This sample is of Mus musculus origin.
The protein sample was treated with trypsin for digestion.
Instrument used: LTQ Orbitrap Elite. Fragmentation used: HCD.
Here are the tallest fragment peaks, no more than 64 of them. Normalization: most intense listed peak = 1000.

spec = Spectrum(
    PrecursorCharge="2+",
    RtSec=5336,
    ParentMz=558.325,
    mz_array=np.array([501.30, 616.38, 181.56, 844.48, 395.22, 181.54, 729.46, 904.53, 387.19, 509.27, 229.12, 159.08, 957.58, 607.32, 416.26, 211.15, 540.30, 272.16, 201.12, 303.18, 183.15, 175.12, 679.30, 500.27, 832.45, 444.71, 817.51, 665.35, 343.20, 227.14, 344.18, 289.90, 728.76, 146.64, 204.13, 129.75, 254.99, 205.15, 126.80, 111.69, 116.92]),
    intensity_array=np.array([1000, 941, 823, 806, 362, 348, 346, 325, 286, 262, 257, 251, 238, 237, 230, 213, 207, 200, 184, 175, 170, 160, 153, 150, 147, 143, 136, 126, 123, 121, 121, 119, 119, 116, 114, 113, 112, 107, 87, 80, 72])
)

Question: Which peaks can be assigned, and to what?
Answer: y1+ +R = 175.12, y2+ +Q = 303.18, y3+ +L = 416.26, y5+ +SI = 616.38, y6+ +I = 729.46, y7+ +D = 844.48, y8+ +I = 957.58, b2+ +SA = 159.08, b3+ +I = 272.16, b4+ +D = 387.19, b5+ +I = 500.27

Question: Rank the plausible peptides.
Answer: {"SAIDISILQR": "99%"}

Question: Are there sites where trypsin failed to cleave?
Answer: None present.

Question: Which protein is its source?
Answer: Engulfment and cell motility protein 1 (Elmo1, Q8BPU7), residues 191 to 200.

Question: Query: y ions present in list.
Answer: y1, y2, y3, y5, y6, y7 and y8.

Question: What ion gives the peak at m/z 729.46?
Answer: Peak at m/z 729.46, assigned y6+: the last 6 residues (ISILQR), charge 1+.